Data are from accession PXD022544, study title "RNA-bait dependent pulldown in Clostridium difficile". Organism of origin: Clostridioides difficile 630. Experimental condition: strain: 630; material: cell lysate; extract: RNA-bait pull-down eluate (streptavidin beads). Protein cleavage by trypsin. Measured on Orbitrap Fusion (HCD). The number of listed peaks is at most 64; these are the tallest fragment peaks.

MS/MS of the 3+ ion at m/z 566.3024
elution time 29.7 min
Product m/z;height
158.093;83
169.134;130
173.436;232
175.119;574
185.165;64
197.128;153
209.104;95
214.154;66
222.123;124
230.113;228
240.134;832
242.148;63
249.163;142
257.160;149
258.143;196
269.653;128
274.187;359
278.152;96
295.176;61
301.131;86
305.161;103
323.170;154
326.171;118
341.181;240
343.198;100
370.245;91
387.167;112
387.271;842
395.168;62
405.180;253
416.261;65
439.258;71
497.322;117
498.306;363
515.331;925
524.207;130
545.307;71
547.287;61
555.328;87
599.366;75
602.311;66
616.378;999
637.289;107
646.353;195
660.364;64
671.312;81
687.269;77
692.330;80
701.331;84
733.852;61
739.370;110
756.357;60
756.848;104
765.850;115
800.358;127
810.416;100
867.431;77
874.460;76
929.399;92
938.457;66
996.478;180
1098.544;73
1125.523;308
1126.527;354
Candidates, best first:
  KYSPALYDLTELQR [0.90]
Mods: none | Formula: C77H121N19O24 | Theoretical neutral mass: 1695.8832 Da | Precursor error: +1.3 ppm | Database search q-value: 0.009 | Source protein: DNA topoisomerase 3 (topB2, Q185E5) | Location: 271-284 | Stretches of unproven order: K1-A5, L12-Q13
Fragment annotation: 175.119 -> y1, 230.113 -> b4-NH3(2+), 646.353 -> y5, 158.093 -> y1-NH3, 874.460 -> y7, 545.307 -> y4, 938.457 -> b8, 416.261 -> y3, 660.364 -> b6, 547.287 -> b5
Probable co-eluting peptide: EKM[Oxidation]PVELYHAGEEITQLVR [z=4] - 258.143 -> b2, 274.187 -> y2, 387.271 -> y3, 405.180 -> b3, 515.331 -> y4, 616.378 -> y5